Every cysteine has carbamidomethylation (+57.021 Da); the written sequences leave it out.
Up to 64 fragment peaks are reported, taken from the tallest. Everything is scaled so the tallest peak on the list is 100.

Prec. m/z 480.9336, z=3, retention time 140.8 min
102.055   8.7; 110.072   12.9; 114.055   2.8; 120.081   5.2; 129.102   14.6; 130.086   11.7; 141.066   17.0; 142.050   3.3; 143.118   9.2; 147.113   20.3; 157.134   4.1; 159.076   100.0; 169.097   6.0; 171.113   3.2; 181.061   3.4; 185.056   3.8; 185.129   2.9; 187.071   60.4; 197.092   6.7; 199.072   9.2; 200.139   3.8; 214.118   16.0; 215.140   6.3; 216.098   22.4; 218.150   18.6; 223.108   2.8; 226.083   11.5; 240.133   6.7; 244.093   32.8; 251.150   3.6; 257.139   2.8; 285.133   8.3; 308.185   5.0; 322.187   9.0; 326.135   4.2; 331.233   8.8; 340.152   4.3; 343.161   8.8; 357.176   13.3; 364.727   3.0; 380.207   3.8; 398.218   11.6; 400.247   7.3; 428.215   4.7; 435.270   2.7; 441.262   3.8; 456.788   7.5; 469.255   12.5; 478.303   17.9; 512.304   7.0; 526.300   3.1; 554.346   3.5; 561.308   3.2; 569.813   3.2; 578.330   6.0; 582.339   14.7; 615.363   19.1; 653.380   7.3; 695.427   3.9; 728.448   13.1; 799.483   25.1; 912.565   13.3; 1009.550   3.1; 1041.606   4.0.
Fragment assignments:
imm. E	102.055
imm. H	110.072
imm. F	120.081
y1-H2O	129.102
y1-NH3	130.086
int(AV-CO)	143.118
y1	147.113
int(LA-CO)	157.134
a2	159.076
int(AV)	171.113
int(LA)	185.129
b2	187.071
y2-H2O	200.139
int(VN)	214.118
int(NE-CO)	216.098
y2	218.150
int(NE-H2O)	226.083
int(NE)	244.093
int(LH)	251.150
int(HF-CO)	257.139
int(HF)	285.133
y5^2	308.185
int(ALH)	322.187
y3	331.233
int(VNE)	343.161
int(NEL)	357.176
y6^2	364.727
int(LHF)	398.218
y7^2	400.247
int(NELA)	428.215
int(LALH)	435.270
y8^2	456.788
int(ALHF)	469.255
y4	478.303
y9-H2O^2	512.304
y10-NH3^2	569.813
y10^2	578.330
y5	615.363
y6	728.448
y7	799.483
y8	912.565
y9	1041.606
Top hit: DAVNELALHFLAK
Assignment confidence: 0.99
Next best: -
Chemical formula: C66H105N17O19; Monoisotopic mass: 1439.7773 Da; Precursor error: +1.2 ppm; Explained intensity: 82%; Bond coverage: 11 of 12; Protein: T-complex protein 1 subunit delta (cct-4, P47208); Position in protein: 307-319; Order taken from the database: D1-A2

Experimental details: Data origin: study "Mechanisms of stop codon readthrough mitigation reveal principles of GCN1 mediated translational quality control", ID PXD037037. Organisms in this study: Caenorhabditis elegans and Homo sapiens. Protease: trypsin. Mass spectrometer Q Exactive HF, fragmentation HCD.